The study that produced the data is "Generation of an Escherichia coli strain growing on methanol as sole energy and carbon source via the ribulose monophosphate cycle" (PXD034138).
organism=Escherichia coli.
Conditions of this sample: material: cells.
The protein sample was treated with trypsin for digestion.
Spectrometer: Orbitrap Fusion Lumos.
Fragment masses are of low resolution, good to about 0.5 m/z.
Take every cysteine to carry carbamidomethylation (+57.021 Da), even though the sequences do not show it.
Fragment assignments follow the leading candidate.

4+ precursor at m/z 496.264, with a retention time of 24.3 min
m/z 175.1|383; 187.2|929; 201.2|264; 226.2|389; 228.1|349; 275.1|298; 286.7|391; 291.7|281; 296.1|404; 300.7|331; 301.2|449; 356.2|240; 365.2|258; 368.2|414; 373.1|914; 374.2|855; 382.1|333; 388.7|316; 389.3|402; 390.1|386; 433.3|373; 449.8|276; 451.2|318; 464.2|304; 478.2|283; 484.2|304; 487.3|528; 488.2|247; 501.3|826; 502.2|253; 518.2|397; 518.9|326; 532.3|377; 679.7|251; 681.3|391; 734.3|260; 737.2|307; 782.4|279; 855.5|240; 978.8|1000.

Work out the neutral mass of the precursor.
From (m/z − 1.00728) × 4 we get 1981.027 Da.

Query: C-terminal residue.
The residue is lysine (K).

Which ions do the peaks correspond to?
[(187.2, "b(3)++"), (291.7, "b(5)-H2O++"), (300.7, "b(5)++"), (356.2, "y(4)-H2O or b(3)-NH3"), (373.1, "b(3)"), (374.2, "y(4)"), (484.2, "b(4)-NH3"), (487.3, "y(5)"), (501.3, "b(4)"), (502.2, "b(4) 13C"), (532.3, "b(8)++"), (679.7, "b(11)++"), (681.3, "y(7)"), (782.4, "y(8)")]

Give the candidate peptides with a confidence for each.
1. RTDKVYYHHTGHIGGIK (confidence 99%)